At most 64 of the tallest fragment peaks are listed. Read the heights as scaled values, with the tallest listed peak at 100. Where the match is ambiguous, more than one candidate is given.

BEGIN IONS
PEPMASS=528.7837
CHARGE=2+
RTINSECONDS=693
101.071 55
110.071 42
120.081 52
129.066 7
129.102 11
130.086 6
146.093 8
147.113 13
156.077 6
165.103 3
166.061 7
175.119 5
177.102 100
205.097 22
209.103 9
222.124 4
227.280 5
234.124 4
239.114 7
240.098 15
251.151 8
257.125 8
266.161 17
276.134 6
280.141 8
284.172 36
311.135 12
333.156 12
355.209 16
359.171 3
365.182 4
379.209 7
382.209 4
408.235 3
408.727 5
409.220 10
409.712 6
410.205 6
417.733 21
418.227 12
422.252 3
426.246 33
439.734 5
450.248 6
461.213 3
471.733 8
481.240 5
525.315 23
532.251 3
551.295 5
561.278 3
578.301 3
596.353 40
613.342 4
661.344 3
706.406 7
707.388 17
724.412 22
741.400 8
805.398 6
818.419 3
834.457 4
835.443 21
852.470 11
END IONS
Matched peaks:
101.071: immonium Q
110.071: immonium H
120.081: immonium F
129.102: y1-18
130.086: y1-17
147.113: y1
177.102: a2
205.097: b2
209.103: internal AH
257.125: internal QQ
266.161: y2-18
276.134: internal FQ
280.141: internal AAH
284.172: y2
333.156: b3
355.209: y3
379.209: internal VAAH
408.235: y4-18
409.220: y4-17
418.227: y8-17(2+)
426.246: y4
461.213: b4
525.315: y5
532.251: b5
596.353: y6
707.388: y7-17
724.412: y7
835.443: y8-17
852.470: y8
Interpretation: GFQQAVAAHK (0.99)
Modified residues: none | Formula: C47H73N15O13 | Precursor mass error: +1.5 ppm | Measured neutral mass: 1055.553 Da | Cleavage: one end was not made by the enzyme

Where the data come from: The digest was prepared with trypsin. Which fragmentation method? HCD.